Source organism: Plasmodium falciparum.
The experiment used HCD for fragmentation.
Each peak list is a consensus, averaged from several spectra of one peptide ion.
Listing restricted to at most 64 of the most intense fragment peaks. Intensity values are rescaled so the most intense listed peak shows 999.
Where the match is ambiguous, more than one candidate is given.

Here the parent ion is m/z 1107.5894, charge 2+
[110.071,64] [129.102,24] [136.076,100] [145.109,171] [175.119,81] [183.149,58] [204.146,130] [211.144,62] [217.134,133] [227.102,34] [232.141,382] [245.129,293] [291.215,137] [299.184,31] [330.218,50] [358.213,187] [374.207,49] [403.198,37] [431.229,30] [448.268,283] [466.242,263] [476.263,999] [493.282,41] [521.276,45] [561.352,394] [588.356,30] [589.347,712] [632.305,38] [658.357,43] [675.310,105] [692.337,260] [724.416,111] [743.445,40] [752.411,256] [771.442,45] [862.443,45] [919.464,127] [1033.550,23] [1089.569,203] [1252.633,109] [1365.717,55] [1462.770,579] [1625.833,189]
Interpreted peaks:
y1 175.12
y4 466.24
y6 692.34
y8 862.44
y9 919.46
y11 1089.57
y12 1252.63
y13 1365.72
y14 1462.77
y15 1625.83
b1 232.14
b3 476.26
b4 589.35
b5 752.41
y6-17 675.31
a1 204.15
a3 448.27
a4 561.35
a5 724.42
PL-28 internal 183.15
PL internal 211.14
PF-28 internal 217.13
PE internal 227.10
PF internal 245.13
PFI internal 358.21
IYP internal 374.21
PLYG internal 431.23
PFIY internal 521.28
imm Y 136.08
whole tag 145.11
Potential peptides: {"(itraq4)-SPFIYPLYGLGGIPEGFSR": "firm"}
Molecular formula: C104[13C]3H156N23[15N]O27
Matched intensity: 91%
Cleavages seen: 12 of 18
Order not shown by the fragments: P2-F3, G9-L10, G12-I13, P14-E15, G16-S18